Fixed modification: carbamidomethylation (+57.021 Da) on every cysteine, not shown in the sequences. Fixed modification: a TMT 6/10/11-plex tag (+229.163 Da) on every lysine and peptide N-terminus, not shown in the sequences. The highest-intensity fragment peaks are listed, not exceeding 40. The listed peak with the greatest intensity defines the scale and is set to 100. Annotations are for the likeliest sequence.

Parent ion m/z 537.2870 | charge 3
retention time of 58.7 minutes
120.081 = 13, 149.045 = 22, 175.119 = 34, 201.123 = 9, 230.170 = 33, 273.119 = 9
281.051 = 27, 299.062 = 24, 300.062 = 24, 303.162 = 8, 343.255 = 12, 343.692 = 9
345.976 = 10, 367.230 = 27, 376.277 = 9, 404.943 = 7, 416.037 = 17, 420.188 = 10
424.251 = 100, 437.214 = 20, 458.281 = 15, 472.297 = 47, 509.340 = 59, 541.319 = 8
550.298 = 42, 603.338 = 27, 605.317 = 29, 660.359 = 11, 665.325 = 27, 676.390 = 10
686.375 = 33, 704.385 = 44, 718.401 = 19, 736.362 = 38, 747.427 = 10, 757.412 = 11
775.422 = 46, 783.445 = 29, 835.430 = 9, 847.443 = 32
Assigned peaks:
y1 +R: 175.119
y3 +FD: 437.214
y4 +I: 550.298
y5 +D: 665.325
y6 +A: 736.362
y7 +V: 835.430
b1 +L: 343.255
b2 +E: 472.297
b3 +M: 603.338
b4 +T: 704.385
b5 +A: 775.422
y2-NH3: 273.119
y3-NH3: 420.188
b4-H2O: 686.375
b5-H2O: 757.412
a4: 676.390
a5: 747.427
imm. F: 120.081
tag ion: 230.170
ID: LEMTAVADIFDR
ID confidence: very strong
Chemical formula: C68[13C]4H117N16[15N]O22S
Calculated mass: 1608.8384 Da
Explained intensity: 49%
Neutral mass: 1608.839 Da

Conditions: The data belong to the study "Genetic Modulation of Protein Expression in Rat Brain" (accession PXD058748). organism=Rattus norvegicus. Recorded for this sample: material: whole brain. The digesting enzyme was trypsin. These are HCD spectra acquired on Orbitrap Fusion.